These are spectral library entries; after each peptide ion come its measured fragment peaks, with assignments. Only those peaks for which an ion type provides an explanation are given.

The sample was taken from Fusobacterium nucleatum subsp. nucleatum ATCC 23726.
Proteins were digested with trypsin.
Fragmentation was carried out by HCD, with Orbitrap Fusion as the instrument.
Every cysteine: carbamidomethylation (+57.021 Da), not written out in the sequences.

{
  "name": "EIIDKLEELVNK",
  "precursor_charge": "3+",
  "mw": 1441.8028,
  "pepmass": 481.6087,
  "mz": [129.10, 130.09, 147.11, 185.16, 201.12, 213.16, 215.14, 225.12, 229.12, 243.13, 243.15, 244.13, 259.09, 261.16, 343.20, 354.17, 357.21, 360.22, 372.18, 453.24, 470.30, 471.25, 473.31, 478.28, 485.26, 486.79, 535.30, 544.30, 584.34, 602.35, 694.41, 712.42, 713.38, 731.39, 827.46, 844.48, 972.58, 1087.60],
  "RelativeIntensity": [100, 12, 21, 6, 7, 4, 67, 7, 7, 21, 4, 44, 7, 64, 4, 6, 15, 24, 28, 4, 9, 4, 13, 4, 9, 13, 4, 10, 6, 17, 8, 5, 6, 29, 7, 28, 4, 4],
  "annotation": ["y1-H2O", "y1-NH3", "y1", "int LV-CO", "int ID-CO", "int LV", "a2", "b2-H2O", "int ID", "b2", "y2-H2O", "y2-NH3", "int EE", "y2", "y3-NH3", "int LEE-H2O", "int IDK", "y3", "int LEE", "b4-H2O", "int IIDK", "b4", "y4", "y8-NH3 2+", "int LEEL", "y8 2+", "y9-H2O 2+", "y9 2+", "y5-H2O", "y5", "b6-H2O", "b6", "y6-H2O", "y6", "y7-NH3", "y7", "y8", "y9"]
}
Match confidence: confident

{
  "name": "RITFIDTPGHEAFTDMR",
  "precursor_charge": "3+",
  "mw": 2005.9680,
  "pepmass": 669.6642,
  "mz": [175.12, 201.12, 229.12, 231.11, 249.12, 267.11, 289.13, 306.16, 421.18, 503.73, 518.31, 522.23, 569.81, 580.76, 603.40, 631.39, 634.33, 729.39, 740.34, 746.42, 819.47, 829.46, 847.47, 869.38, 973.55, 1001.54, 1063.46, 1160.52],
  "RelativeIntensity": [17, 25, 11, 5, 14, 10, 8, 100, 9, 9, 16, 7, 13, 10, 5, 8, 16, 8, 43, 85, 5, 9, 26, 43, 10, 42, 18, 9],
  "annotation": ["y1", "int ID-CO", "int ID", "int TF-H2O", "int TF", "int HE", "y2-NH3", "y2", "y3", "y8 2+", "b4", "y4", "b10 2+", "y10 2+", "a5", "b5", "b11 2+", "b6-NH3", "y6", "b6", "a7", "b7-H2O", "b7", "y7", "a9", "b9", "y9", "y10"]
}
Match confidence: confident

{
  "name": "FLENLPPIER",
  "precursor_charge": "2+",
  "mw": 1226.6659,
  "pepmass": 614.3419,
  "mz": [120.08, 175.12, 233.17, 261.16, 514.30, 594.33, 611.35, 724.44, 838.48, 967.52],
  "RelativeIntensity": [62, 36, 50, 21, 16, 14, 100, 12, 23, 27],
  "annotation": ["imm F", "y1", "a2", "b2", "y4", "y5-NH3", "y5", "y6", "y7", "y8"]
}
Match confidence: confident